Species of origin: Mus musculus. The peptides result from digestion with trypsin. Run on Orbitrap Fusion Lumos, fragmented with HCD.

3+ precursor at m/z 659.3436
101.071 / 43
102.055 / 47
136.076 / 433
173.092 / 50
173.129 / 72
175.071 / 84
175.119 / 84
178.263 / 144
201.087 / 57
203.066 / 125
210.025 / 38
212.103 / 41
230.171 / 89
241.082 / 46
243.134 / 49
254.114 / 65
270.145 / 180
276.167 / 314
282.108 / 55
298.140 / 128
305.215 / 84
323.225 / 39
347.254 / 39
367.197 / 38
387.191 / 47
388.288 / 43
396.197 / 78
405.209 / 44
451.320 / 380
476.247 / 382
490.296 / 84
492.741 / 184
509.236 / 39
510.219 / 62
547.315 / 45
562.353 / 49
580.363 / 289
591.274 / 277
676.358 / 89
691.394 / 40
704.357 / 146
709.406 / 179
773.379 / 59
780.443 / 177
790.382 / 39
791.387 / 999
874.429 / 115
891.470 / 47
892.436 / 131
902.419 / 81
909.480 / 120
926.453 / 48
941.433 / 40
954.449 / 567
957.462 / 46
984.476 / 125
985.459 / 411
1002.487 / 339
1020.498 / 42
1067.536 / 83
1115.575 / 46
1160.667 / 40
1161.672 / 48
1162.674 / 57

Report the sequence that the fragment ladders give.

Precursor record: m/z 659.3436 | charge 3+ | neutral mass 1975.009 Da.

y series (read from the C-terminus; start 19.018, water plus a proton):
y1 451.320: +432.302 = K(+304.21)
y2 580.363: +129.043 = E
y3 709.406: +129.043 = E
y4 780.443: +71.037 = A
y5 909.480: +129.037 = E
Delta (MH+ - last y): 1066.54 = a gap that this step does not resolve

For the b series, read from the N-terminus and start from a proton (1.007):
b2 490.296: +489.289 = perhaps A + N, or G + Q, after taking off the terminal +304.21 (order unknown)
b3 547.315: +57.019 = G
b4 676.358: +129.043 = E
b5 791.387: +115.029 = D
b6 954.449: +163.062 = Y
b7 1067.536: +113.087 = L/I

From these steps alone: <gap 489.289>GEDYLEAEEK[TMTpro]. I and L are not distinguished.

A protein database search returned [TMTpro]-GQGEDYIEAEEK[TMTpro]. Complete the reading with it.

The gap of 489.289 is [TMTpro]-GQ, calculated 489.287.
The peptide's calculated mass is 1975.003 Da.

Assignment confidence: 99%
Labelled peaks: immonium Q = 101.071, immonium E = 102.055, immonium Y = 136.076, int EA-CO = 173.092, int EA = 201.087, int IE = 243.134, cleaved tag = 305.215, y1 = 451.320, b2 = 490.296, b3 = 547.315, y2-H2O = 562.353, y2 = 580.363, b4 = 676.358, y3-H2O = 691.394, y3 = 709.406, b5-H2O = 773.379, y4 = 780.443, b5 = 791.387, y5-H2O = 891.470, y5 = 909.480, a6 = 926.453, b6 = 954.449, b7 = 1067.536